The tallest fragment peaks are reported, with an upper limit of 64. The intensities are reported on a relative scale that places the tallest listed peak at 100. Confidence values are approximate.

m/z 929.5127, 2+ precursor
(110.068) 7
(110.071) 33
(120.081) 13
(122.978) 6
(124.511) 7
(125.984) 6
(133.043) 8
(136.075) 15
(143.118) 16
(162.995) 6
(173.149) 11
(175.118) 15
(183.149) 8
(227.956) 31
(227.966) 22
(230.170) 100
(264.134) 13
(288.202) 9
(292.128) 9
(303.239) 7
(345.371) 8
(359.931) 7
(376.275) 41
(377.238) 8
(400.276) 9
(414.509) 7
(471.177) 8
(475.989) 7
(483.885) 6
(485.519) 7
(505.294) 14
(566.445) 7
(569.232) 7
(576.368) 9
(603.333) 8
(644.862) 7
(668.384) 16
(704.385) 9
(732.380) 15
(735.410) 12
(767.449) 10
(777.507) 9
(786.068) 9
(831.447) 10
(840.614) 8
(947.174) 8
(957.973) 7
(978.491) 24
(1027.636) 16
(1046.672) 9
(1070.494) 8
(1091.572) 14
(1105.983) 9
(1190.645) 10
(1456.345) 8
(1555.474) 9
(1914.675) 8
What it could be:
- [+229.1629]-FQVMNEIVYEK[+229.1629] (99%)
Modified residues: a TMT 6/10/11-plex tag on the N-terminus and a TMT 6/10/11-plex tag on K11
Precursor error: -0.2 ppm
Explained intensity: 40%
Cleavages seen: 7 of 10
Source protein: U5 small nuclear ribonucleoprotein 200 kDa helicase (Brr2, Q9VUV9)
Fragment annotation:
(110.068) 7 <?>
(110.071) 33 <?>
(120.081) 13 <imm F>
(122.978) 6 <?>
(124.511) 7 <?>
(125.984) 6 <?>
(133.043) 8 <?>
(136.075) 15 <imm Y>
(143.118) 16 <?>
(162.995) 6 <?>
(173.149) 11 <?>
(175.118) 15 <?>
(183.149) 8 <?>
(227.956) 31 <?>
(227.966) 22 <?>
(230.170) 100 <intact tag>
(264.134) 13 <?>
(288.202) 9 <?>
(292.128) 9 <?>
(303.239) 7 <?>
(345.371) 8 <?>
(359.931) 7 <?>
(376.275) 41 <y1>
(377.238) 8 <b1>
(400.276) 9 <?>
(414.509) 7 <?>
(471.177) 8 <?>
(475.989) 7 <?>
(483.885) 6 <?>
(485.519) 7 <?>
(505.294) 14 <b2>
(566.445) 7 <?>
(569.232) 7 <?>
(576.368) 9 <a3>
(603.333) 8 <?>
(644.862) 7 <?>
(668.384) 16 <y3>
(704.385) 9 <?>
(732.380) 15 <?>
(735.410) 12 <b4>
(767.449) 10 <y4>
(777.507) 9 <?>
(786.068) 9 <?>
(831.447) 10 <b5-H2O>
(840.614) 8 <?>
(947.174) 8 <?>
(957.973) 7 <?>
(978.491) 24 <b6>
(1027.636) 16 <?>
(1046.672) 9 <?>
(1070.494) 8 <?>
(1091.572) 14 <b7>
(1105.983) 9 <?>
(1190.645) 10 <b8>
(1456.345) 8 <?>
(1555.474) 9 <?>
(1914.675) 8 <?>

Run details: Organism: Drosophila melanogaster. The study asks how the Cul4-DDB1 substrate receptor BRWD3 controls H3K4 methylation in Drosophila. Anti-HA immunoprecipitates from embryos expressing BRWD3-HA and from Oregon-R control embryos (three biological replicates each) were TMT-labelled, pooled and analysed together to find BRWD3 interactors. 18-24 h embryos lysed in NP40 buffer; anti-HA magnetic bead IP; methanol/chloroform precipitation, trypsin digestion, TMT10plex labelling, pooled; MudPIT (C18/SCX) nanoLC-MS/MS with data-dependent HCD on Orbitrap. Experimental condition: material: embryos; time: 18-24 h after egg laying; extract: anti-HA immunoprecipitation; mixed conditions: BRWD3-HA IP and Oregon-R control IP, 3 replicates each. The digestion used trypsin. Data were collected with HCD fragmentation on Orbitrap Fusion.